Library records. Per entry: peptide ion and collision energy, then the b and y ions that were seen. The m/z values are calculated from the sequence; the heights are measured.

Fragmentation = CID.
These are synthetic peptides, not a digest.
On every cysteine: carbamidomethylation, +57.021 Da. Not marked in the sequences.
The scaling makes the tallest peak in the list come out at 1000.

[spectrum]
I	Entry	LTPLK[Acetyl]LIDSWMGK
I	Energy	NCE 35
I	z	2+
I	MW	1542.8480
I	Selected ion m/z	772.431
Product m/z	intensity	Ion
335.175	50	y3
521.254	70	y4
595.381	40	b5
608.286	80	y5
665.365	1000	y11(2+)
708.465	40	b6
715.889	30	y12(2+)
723.313	70	y6
821.549	30	b7
836.397	60	y7
936.576	50	b8
949.481	60	y8
1023.608	50	b9
1119.587	20	y9
1209.688	60	b10
1329.724	60	y11
1340.728	60	b11
1397.750	20	b12

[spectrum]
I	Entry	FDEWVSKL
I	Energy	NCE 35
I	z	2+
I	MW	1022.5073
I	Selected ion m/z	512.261
Product m/z	intensity	Ion
260.197	150	y2
263.103	430	b2
316.692	50	y5(2+)
347.229	540	y3
381.213	90	y6(2+)
392.145	270	b3
438.727	70	y7(2+)
446.297	1000	y4
578.225	270	b4
632.377	450	y5
677.293	660	b5
761.419	650	y6
764.325	370	b6
876.446	130	y7
892.420	550	b7

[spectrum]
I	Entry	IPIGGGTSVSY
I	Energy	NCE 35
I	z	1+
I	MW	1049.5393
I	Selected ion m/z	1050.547
Product m/z	intensity	Ion
324.228	26	b3
368.182	39	y3
438.271	66	b5
455.214	105	y4
495.293	66	b6
556.261	26	y5
596.340	132	b7
613.283	39	y6
670.304	66	y7
683.372	145	b8
727.326	408	y8
782.441	1000	b9
840.410	158	y9
869.473	395	b10
937.463	579	y10

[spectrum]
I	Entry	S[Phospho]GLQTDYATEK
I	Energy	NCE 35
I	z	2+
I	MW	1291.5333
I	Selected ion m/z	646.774
Product m/z	intensity	Ion
225.027	20	b2
276.155	120	y2
306.155	10	y5(2+)
338.111	650	b3
363.669	20	y6(2+)
377.203	450	y3
414.193	50	y7(2+)
448.240	180	y4
466.170	290	b4
478.222	260	y8(2+)
534.764	70	y9(2+)
563.275	50	y10(2+)
567.217	110	b5
611.304	370	y5
682.244	50	b6
726.330	260	y6
827.378	870	y7
845.308	40	b7
916.345	220	b8
955.437	1000	y8
1017.392	140	b9
1146.435	140	b10